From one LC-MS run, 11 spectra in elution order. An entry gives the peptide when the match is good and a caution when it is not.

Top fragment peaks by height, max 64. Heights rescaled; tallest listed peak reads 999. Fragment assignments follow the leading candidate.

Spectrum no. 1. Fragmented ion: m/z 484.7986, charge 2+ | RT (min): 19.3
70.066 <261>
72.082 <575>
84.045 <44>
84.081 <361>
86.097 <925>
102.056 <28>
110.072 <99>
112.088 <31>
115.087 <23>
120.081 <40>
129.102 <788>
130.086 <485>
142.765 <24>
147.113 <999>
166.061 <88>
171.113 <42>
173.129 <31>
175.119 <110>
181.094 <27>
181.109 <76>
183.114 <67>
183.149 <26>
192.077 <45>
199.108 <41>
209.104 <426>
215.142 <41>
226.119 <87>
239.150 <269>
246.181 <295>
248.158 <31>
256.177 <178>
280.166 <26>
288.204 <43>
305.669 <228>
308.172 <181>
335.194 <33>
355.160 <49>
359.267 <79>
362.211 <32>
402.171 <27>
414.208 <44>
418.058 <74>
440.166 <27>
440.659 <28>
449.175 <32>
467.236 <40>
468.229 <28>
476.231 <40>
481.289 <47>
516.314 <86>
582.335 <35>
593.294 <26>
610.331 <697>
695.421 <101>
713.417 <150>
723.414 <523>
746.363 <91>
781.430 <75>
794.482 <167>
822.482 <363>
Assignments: 147.113 is y1, 246.181 is y2, 359.267 is y3, 713.417 is y6, 256.177 is b2, 481.289 is b4, 610.331 is b5, 305.669 is b5^2, 723.414 is b6, 362.211 is b6^2, 822.482 is b7, 129.102 is y1-18, 130.086 is y1-17, 239.150 is b2-17, 582.335 is a5, 695.421 is a6, 226.119 is int PQ, 355.160 is int PQQ[+0.9840], 70.066 is P immonium, 72.082 is V immonium, 84.045 is Q-17 immonium, 84.081 is K-17 immonium, 86.097 is L/I immonium, 112.088 is R-17 immonium
Shortlist:
#1 VRPQQ[+0.9840]LVK (95%)
Molecular formula: C43H77N13O12 | Calculated mass: 967.5815 Da | Matched intensity: 77% | Order not fixed by the main ion series: V1-R2, P3-Q4

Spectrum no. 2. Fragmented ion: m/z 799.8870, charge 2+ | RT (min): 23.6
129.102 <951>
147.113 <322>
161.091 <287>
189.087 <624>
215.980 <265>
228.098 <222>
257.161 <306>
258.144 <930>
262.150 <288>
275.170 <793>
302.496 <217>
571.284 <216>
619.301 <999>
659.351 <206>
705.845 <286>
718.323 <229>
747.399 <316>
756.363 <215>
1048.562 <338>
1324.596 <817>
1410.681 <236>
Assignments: 147.113 is y1, 275.170 is y2, 619.301 is y5, 747.399 is y6, 1048.562 is y9, 1410.681 is y12, 705.845 is y12^2, 756.363 is y13^2, 189.087 is b2, 1324.596 is b12, 129.102 is y1-18, 257.161 is y2-18, 258.144 is y2-17, 228.098 is b3-18, 718.323 is b13-17^2, 161.091 is a2
Shortlist:
#1 STGSW[+31.9898]STLKTQDQK (85%)
#2 none of these (15%)
Molecular formula: C66H107N19O27 | Calculated mass: 1597.7584 Da | Matched intensity: 87% | Order not fixed by the main ion series: G3-W5, S6-L8, T10-D12

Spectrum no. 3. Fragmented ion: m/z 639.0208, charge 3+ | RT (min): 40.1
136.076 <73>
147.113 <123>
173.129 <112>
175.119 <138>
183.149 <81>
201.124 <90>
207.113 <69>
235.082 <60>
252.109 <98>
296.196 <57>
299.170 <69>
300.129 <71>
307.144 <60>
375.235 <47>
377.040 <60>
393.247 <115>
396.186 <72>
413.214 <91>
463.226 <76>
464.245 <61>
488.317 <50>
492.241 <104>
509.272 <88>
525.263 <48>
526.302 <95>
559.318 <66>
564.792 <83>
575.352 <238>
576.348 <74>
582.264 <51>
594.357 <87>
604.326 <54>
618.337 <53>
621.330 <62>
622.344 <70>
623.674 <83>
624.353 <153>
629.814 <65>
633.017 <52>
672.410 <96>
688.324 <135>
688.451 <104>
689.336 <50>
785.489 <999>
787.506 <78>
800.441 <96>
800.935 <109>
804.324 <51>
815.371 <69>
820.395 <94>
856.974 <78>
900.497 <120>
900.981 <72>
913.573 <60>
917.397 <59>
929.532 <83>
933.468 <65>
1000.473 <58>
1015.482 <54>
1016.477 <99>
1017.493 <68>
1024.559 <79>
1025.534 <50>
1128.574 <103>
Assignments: -
Shortlist: unidentified

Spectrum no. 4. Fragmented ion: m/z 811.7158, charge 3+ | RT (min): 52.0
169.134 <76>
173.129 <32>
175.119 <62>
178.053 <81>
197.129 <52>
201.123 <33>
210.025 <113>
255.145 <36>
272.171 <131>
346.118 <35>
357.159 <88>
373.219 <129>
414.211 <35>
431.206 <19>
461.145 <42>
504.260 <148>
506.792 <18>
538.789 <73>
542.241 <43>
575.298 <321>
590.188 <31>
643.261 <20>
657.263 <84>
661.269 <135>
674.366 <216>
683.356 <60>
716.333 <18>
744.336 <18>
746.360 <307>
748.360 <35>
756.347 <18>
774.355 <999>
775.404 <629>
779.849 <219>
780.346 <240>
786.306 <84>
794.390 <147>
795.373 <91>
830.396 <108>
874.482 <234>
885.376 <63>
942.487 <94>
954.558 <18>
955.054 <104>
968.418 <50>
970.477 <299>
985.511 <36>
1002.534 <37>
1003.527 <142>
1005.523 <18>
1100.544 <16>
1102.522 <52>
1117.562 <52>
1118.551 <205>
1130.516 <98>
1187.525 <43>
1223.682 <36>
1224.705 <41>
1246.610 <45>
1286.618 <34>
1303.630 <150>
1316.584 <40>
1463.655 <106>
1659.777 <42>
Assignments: 175.119 is y1, 272.171 is y2, 373.219 is y3, 504.260 is y4, 575.298 is y5, 674.366 is y6, 775.404 is y7, 874.482 is y8, 1002.534 is y9, 1117.562 is y10, 1246.610 is y11, 1303.630 is y12, 1463.655 is y13, 1659.777 is y15, 830.396 is y15^2, 414.211 is b3, 661.269 is b5, 774.355 is b6, 970.477 is b8, 1130.516 is b9, 1187.525 is b10, 1316.584 is b11, 255.145 is y2-17, 985.511 is y9-17, 1100.544 is y10-17, 1286.618 is y12-17, 643.261 is b5-18, 756.347 is b6-18, 746.360 is a6, 942.487 is a8, 169.134 is int PV-28, 173.129 is int SI-28, 197.129 is int PV, 201.123 is int SI, 357.159 is int PVC[+57.0215]
Shortlist:
#1 RQEC[+57.0215]SIPVC[+57.0215]GQ[+0.9840]DQVTVAMTPR (55%)
#2 RQEC[+57.0215]SIPVC[+57.0215]GQDQ[+0.9840]VTVAMTPR (40%)
The fragments leave the site open.

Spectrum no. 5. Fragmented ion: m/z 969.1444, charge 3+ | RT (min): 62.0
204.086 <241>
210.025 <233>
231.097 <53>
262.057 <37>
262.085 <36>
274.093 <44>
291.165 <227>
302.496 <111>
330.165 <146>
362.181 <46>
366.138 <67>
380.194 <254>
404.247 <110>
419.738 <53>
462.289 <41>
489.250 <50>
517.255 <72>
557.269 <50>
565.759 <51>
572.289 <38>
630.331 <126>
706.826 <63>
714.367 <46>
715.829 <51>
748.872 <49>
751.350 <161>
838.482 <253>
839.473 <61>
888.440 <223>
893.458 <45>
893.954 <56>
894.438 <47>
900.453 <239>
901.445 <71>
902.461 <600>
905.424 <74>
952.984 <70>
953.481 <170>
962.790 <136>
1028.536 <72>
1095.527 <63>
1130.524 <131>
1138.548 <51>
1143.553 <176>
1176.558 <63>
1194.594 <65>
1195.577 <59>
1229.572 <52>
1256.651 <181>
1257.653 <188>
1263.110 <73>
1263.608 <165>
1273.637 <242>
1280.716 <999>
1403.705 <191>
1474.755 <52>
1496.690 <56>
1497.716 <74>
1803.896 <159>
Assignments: 291.165 is y3, 404.247 is y4, 900.453 is y8, 1028.536 is y9, 1143.553 is y10, 572.289 is y10^2, 1256.651 is y11, 1403.705 is y12, 1474.755 is y13, 1194.594 is y21^2, 1263.110 is y22^2, 380.194 is b3, 517.255 is b4, 630.331 is b5, 1130.524 is b9, 565.759 is b9^2, 1229.572 is b10, 715.829 is b12^2, 751.350 is b13^2, 362.181 is b3-18, 706.826 is b12-18^2, 962.790 is precursor-18^3, 1257.653 is y11 iso1, 1263.608 is y22^2 iso1
Shortlist:
#1 ELHHLQ[+0.9840]EQNVSNAFLDKGEFYIGSK as its M+1 isotope (75%)
#2 ELHHLQEQNVSN[+0.9840]AFLDKGEFYIGSK as its M+1 isotope (15%)

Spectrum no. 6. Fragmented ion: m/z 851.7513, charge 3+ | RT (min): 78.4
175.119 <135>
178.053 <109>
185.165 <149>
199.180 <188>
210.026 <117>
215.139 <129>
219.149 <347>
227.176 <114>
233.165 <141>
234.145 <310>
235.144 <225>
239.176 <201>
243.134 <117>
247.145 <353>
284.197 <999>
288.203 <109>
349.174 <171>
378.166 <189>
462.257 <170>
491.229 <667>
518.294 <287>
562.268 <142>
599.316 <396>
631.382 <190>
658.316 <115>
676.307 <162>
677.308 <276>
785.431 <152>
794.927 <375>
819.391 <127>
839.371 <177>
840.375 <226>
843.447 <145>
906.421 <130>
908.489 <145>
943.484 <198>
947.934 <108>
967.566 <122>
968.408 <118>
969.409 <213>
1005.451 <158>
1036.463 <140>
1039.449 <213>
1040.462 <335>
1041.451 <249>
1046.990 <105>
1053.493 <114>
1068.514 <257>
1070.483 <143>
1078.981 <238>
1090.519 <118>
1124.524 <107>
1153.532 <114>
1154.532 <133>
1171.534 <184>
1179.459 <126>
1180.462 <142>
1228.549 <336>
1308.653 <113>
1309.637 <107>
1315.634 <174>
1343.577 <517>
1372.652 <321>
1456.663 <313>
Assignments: 234.145 is y2, 349.174 is y3, 462.257 is y4, 599.316 is y5, 943.484 is y9, 1090.519 is y10, 1315.634 is y12, 658.316 is y12^2, 1372.652 is y13, 947.934 is y18^2, 1005.451 is y19^2, 1078.981 is y20^2, 284.197 is b3, 1308.653 is y13-64
Shortlist:
#1 GLLIFDASSSW[+3.9949]GPQM[+15.9949]SASVHLDSK (80%)
#2 none of these (20%)

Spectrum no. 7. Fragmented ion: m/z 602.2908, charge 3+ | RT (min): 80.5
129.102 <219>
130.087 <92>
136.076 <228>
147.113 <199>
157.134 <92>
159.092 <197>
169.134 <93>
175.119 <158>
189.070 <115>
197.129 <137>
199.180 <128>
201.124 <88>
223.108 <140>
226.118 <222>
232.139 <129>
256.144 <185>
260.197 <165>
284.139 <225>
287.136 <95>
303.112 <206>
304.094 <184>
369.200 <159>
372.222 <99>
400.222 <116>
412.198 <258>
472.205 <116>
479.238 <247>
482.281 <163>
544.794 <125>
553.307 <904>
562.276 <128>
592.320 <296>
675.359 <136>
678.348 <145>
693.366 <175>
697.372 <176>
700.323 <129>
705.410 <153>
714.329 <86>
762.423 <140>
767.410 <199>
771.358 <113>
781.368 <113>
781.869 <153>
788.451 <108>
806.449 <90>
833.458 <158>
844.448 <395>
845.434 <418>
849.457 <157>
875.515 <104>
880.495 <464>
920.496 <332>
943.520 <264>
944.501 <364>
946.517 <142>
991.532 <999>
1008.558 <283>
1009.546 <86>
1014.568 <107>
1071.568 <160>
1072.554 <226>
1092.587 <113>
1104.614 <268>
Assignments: 175.119 is y1, 232.139 is y2, 369.200 is y3, 482.281 is y4, 697.372 is y6, 844.448 is y7, 943.520 is y8, 1072.554 is y9, 678.348 is y11^2, 189.070 is b2, 303.112 is b3, 159.092 is W immonium
Shortlist:
#1 MGNFPWQ[+0.9840]VFTNIHGR (85%)
#2 none of these (15%)
Molecular formula: C83H117N23O21S | Calculated mass: 1803.8515 Da | Matched intensity: 18% | Order not fixed by the main ion series: M1-G2, P5-W6, T10-N11

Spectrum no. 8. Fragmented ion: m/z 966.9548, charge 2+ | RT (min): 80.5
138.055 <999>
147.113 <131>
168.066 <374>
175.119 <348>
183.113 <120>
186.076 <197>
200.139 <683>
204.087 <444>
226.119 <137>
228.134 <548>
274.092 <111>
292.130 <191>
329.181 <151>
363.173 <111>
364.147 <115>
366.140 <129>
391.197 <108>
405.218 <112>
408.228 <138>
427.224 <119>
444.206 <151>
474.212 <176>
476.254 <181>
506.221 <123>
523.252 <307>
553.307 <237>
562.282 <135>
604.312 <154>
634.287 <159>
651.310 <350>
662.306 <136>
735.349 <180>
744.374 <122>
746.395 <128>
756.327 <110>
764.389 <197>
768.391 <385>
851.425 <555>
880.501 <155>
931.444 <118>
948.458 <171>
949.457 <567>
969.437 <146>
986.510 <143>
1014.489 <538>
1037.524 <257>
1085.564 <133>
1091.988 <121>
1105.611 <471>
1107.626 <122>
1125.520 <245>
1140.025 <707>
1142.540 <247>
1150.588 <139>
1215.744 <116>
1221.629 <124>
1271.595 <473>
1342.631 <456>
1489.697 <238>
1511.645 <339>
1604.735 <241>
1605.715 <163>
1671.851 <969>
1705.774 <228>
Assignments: 147.113 is y1, 408.228 is y3, 523.252 is y4, 651.310 is y5, 764.389 is y6, 851.425 is y7, 1014.489 is y8, 1142.540 is y9, 1271.595 is y10, 1342.631 is y11, 1489.697 is y12, 1604.735 is y13, 1705.774 is y14, 228.134 is b2, 329.181 is b3, 444.206 is b4, 662.306 is b6, 391.197 is y3-17, 506.221 is y4-17, 634.287 is y5-17, 1125.520 is y9-17, 200.139 is a2, 364.147 is int TDF
Shortlist:
#1 NLTDFAEQYSIQDW[+3.9949]AK (90%)
Molecular formula: C86H125N21O30 | Calculated mass: 1931.8901 Da | Matched intensity: 39% | Order not fixed by the main ion series: N1-L2, W14-A15

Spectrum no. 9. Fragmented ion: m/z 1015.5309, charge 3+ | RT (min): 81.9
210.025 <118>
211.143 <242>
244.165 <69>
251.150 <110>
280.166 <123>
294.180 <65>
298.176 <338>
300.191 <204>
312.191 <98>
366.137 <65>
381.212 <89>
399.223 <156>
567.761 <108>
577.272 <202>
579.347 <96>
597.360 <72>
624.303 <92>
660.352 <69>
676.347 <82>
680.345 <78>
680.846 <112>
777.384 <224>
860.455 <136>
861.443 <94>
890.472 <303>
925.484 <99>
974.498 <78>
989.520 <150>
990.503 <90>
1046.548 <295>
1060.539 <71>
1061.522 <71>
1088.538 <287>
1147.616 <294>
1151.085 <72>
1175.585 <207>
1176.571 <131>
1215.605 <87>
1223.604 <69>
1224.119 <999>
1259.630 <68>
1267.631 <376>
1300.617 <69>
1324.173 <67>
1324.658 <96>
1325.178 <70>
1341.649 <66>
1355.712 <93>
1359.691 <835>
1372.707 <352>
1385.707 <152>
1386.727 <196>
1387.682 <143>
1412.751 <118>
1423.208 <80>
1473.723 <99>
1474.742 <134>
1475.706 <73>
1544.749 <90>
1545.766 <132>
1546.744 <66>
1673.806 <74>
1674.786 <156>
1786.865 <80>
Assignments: 577.272 is y4, 676.347 is y5, 777.384 is y6, 890.472 is y7, 1046.548 is y9, 1147.616 is y10, 1359.691 is y12, 680.345 is y12^2, 1473.723 is y13, 1544.749 is y14, 1673.806 is y15, 1786.865 is y16, 1175.585 is y21^2, 1224.119 is y22^2, 1267.631 is y23^2, 1324.173 is y24^2, 1372.707 is y25^2, 1423.208 is y26^2, 300.191 is b3, 597.360 is b6, 1215.605 is y22-17^2, 579.347 is b6-18, 989.520 is b10-18, 990.503 is b10-17, 211.143 is int PL, 251.150 is int LH, 280.166 is int VTP-18, 294.180 is int TPL-18, 298.176 is int VTP, 312.191 is int TPL, 399.223 is int TPLS, 680.846 is y12^2 iso1
Shortlist:
#1 VVTPLSPPTN[+0.9840]LHLEANPDTGVLTVSWER as its M+1 isotope (75%)
#2 VVTPLSPPTNLHLEAN[+0.9840]PDTGVLTVSWER as its M+1 isotope (15%)

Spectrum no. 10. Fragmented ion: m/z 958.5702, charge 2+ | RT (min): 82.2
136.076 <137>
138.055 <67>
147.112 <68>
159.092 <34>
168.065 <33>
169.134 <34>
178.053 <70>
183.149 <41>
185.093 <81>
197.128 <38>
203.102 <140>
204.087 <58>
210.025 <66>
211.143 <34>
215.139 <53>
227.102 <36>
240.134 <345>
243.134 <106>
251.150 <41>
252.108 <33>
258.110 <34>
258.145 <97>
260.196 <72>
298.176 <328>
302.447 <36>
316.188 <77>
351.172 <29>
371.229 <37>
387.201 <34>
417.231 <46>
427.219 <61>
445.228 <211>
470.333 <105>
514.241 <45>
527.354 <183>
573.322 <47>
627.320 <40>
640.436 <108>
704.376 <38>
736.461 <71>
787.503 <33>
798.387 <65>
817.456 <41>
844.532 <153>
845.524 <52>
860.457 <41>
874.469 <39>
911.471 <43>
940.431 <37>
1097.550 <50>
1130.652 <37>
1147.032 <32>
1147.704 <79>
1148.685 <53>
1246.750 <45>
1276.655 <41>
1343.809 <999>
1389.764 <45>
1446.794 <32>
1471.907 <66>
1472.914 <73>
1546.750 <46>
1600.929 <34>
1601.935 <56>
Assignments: 147.112 is y1, 260.196 is y2, 470.333 is y4, 527.354 is y5, 640.436 is y6, 787.503 is y7, 844.532 is y8, 1246.750 is y11, 1343.809 is y12, 1471.907 is y13, 736.461 is y13^2, 1600.929 is y14, 203.102 is b2, 316.188 is b3, 445.228 is b4, 573.322 is b5, 1389.764 is b12, 1446.794 is b13, 1130.652 is y10-17, 185.093 is b2-18, 298.176 is b3-18, 427.219 is b4-18, 417.231 is a4, 169.134 is int PV-28, 183.149 is int PI-28, 197.128 is int PV, 211.143 is int PI, 215.139 is int TI, 240.134 is int EK-18, 243.134 is int IE, 258.145 is int EK, 371.229 is int IEK, 387.201 is int PVW[+3.9949], 704.376 is int PVW[+3.9949]LGF, 159.092 is W immonium, 1472.914 is y13 iso1, 1601.935 is y14 iso1
Shortlist:
#1 TTIEKPVW[+3.9949]LGFLGPIIK (90%)
Molecular formula: C93H150N20O23 | Calculated mass: 1915.1183 Da | Matched intensity: 75% | Order not fixed by the main ion series: V7-L9, P14-I15

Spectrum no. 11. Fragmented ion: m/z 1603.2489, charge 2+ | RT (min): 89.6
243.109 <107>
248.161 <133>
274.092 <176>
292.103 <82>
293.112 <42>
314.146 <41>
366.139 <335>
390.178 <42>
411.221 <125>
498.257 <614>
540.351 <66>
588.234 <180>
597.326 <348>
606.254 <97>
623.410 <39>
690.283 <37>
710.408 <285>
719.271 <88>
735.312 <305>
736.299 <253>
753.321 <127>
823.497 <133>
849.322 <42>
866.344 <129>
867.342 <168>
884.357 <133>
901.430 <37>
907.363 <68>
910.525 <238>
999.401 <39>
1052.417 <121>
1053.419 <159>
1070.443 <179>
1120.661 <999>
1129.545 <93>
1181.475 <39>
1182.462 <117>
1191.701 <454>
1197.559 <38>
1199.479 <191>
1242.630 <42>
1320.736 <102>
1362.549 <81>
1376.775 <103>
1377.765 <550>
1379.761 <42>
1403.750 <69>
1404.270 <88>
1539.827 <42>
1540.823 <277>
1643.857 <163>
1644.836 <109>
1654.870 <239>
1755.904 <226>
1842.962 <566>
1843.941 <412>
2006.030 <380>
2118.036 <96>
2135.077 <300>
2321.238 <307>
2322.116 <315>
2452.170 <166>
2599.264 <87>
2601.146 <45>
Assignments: 248.161 is y2, 411.221 is y3, 498.257 is y4, 597.326 is y5, 710.408 is y6, 823.497 is y7, 910.525 is y8, 1120.661 is y10, 1191.701 is y11, 1320.736 is y12, 1377.765 is y13, 1540.823 is y14, 1654.870 is y15, 1755.904 is y16, 1842.962 is y17, 2006.030 is y18, 2135.077 is y19, 2452.170 is y21, 2599.264 is y22, 293.112 is b2, 606.254 is b5, 753.321 is b6, 884.357 is b7, 1070.443 is b8, 1199.479 is b9, 1362.549 is b10, 2118.036 is y19-17, 588.234 is b5-18, 735.312 is b6-18, 736.299 is b6-17, 866.344 is b7-18, 867.342 is b7-17, 1052.417 is b8-18, 1053.419 is b8-17, 1181.475 is b9-18, 1182.462 is b9-17, 243.109 is int NQ, 314.146 is int ANQ, 390.178 is int NQF, 623.410 is int PLSLLV
Shortlist:
#1 EYANQFMWEYSTNYGQ[+0.9840]APLSLLVSYTK as its M+1 isotope (90%)
Molecular formula: C148H210N32O46S | Calculated mass: 3203.4798 Da | Matched intensity: 76% | Order not fixed by the main ion series: E1-Y2, A3-Q5, P18-L19, T26-K27

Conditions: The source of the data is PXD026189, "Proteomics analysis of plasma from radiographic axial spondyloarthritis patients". Organism of origin: Homo sapiens. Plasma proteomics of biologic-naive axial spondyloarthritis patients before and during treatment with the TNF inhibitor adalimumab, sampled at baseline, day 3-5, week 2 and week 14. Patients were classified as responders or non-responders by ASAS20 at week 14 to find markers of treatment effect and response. Sample conditions: material: depleted plasma; time: baseline; treatment: none (pre-treatment); clinical group: axial spondyloarthritis, responder. The sample was digested using trypsin. The measurements were made on Q Exactive HF.